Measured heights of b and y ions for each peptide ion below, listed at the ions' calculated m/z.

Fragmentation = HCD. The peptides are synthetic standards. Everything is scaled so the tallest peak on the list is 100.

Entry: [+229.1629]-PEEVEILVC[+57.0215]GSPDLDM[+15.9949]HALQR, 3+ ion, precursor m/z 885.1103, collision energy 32
175.12,10% <y1>
303.18,9% <y2>
386.20,7% <y6^2+>
416.26,11% <y3>
443.71,5% <y7^2+>
456.27,4% <b2>
487.30,13% <y4>
500.26,11% <y8^2+>
585.31,9% <b3>
606.30,51% <y10^2+>
624.36,13% <y5>
649.81,11% <y11^2+>
678.32,10% <y12^2+>
684.38,17% <b4>
758.34,13% <y13^2+>
771.39,12% <y6>
807.87,9% <y14^2+>
813.42,98% <b5>
886.42,7% <y7>
926.50,100% <b6>
999.50,9% <y8>
1039.59,57% <b7>
1114.53,5% <y9>
1138.66,27% <b8>
1211.58,26% <y10>
1355.64,13% <y12>
1442.74,6% <b11>
1515.67,10% <y13>

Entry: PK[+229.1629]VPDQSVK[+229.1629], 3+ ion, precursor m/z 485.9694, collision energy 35
228.16,5% <b2^2+>
277.70,6% <b3^2+>
326.22,5% <b4^2+>
376.28,100% <y1>
383.74,8% <b5^2+>
451.76,17% <y6^2+>
455.32,86% <b2>
475.34,47% <y2>
554.39,61% <b3>
562.38,66% <y3>
679.92,4% <y8^2+>
690.43,34% <y4>
766.47,10% <b5>
805.46,35% <y5>
902.51,22% <y6>

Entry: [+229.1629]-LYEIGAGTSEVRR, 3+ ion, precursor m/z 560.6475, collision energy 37
166.11,1% <y2^2+>
175.12,38% <y1>
215.65,21% <y3^2+>
280.17,3% <y4^2+>
323.69,6% <y5^2+>
331.22,3% <y2>
343.25,19% <b1>
374.21,7% <y6^2+>
402.72,11% <y7^2+>
430.29,6% <y3>
438.24,8% <y8^2+>
466.75,12% <y9^2+>
506.32,27% <b2>
523.29,29% <y10^2+>
559.33,3% <y4>
587.81,6% <y11^2+>
635.36,100% <b3>
646.36,9% <y5>
669.34,25% <y12^2+>
747.41,5% <y6>
748.44,17% <b4>
753.41,22% <b12^2+>
804.43,9% <y7>
805.47,43% <b5>
875.47,4% <y8>
876.50,10% <b6>
932.49,10% <y9>
933.52,12% <b7>
1034.57,2% <b8>
1045.57,2% <y10>
1121.60,1% <b9>
1174.62,1% <y11>
1250.65,4% <b10>

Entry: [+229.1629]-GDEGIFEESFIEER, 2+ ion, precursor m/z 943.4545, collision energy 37
175.12,100% <y1>
287.19,18% <b1>
304.16,99% <y2>
402.22,92% <b2>
433.20,12% <y3>
531.26,40% <b3>
546.29,10% <y4>
588.28,62% <b4>
693.36,9% <y5>
701.37,90% <b5>
780.39,48% <y6>
848.44,50% <b6>
909.43,34% <y7>
977.48,47% <b7>
1038.47,14% <y8>
1106.52,34% <b8>
1185.54,30% <y9>
1193.55,32% <b9>
1298.63,7% <y10>
1340.62,20% <b10>
1355.65,31% <y11>
1453.70,7% <b11>
1484.69,34% <y12>
1582.75,11% <b12>
1599.72,5% <y13>